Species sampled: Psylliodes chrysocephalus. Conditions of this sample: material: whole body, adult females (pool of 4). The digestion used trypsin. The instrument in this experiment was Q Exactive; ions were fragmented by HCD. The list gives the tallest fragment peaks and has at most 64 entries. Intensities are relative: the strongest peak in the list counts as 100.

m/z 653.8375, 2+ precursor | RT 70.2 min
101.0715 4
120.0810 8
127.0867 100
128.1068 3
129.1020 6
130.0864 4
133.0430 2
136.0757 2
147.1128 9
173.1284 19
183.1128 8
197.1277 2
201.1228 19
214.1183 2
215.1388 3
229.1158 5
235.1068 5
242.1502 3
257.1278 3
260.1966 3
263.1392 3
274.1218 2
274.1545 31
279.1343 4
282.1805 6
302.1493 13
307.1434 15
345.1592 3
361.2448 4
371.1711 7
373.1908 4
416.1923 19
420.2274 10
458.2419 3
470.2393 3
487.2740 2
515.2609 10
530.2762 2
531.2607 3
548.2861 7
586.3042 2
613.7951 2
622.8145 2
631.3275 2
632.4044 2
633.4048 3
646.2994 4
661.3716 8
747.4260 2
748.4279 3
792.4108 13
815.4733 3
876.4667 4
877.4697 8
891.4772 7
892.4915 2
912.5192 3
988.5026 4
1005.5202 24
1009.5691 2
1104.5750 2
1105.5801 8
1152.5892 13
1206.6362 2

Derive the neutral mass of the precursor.
Take the m/z, subtract 1.00728, multiply what remains by 2, and you get 1305.660 Da.

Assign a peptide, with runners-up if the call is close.
(cam)-PFNVMLQLC(cam)K [0.85]; or another sequence or form [0.15]

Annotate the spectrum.
- y1, 147.1128
- y2, 307.1434
- y3, 420.2274
- y4, 548.2861
- y5, 661.3716
- y6, 792.4108
- y7, 891.4772
- y8, 1005.5202
- y9, 1152.5892
- b2, 302.1493
- b3, 416.1923
- b4, 515.2609
- b5, 646.2994
- y1-H2O, 129.1020
- y1-NH3, 130.0864
- y4-H2O, 530.2762
- y4-NH3, 531.2607
- y8-NH3, 988.5026
- a1, 127.0867
- a2, 274.1545
- internal-NV, 214.1183
- internal-LQ, 242.1502
- internal-LC(cam), 274.1218
- internal-NVM, 345.1592
- internal-MLQ, 373.1908
- internal-NVML, 458.2419
- imm. Q, 101.0715
- imm. F, 120.0810
- imm. C(cam), 133.0430

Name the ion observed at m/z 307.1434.
The signal at m/z 307.1434 corresponds to y2, namely the last 2 residues (CK), charge 1+.

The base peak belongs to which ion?
That peak, m/z 127.0867, is a1: the first residue (P), charge 1+, minus CO.

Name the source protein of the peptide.
Uncharacterized protein (PSYICH_LOCUS10994, A0A9P0D3R4), residues 2 to 11.

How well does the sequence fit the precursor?
Error in ppm: +2.4 (calculated m/z 653.8360).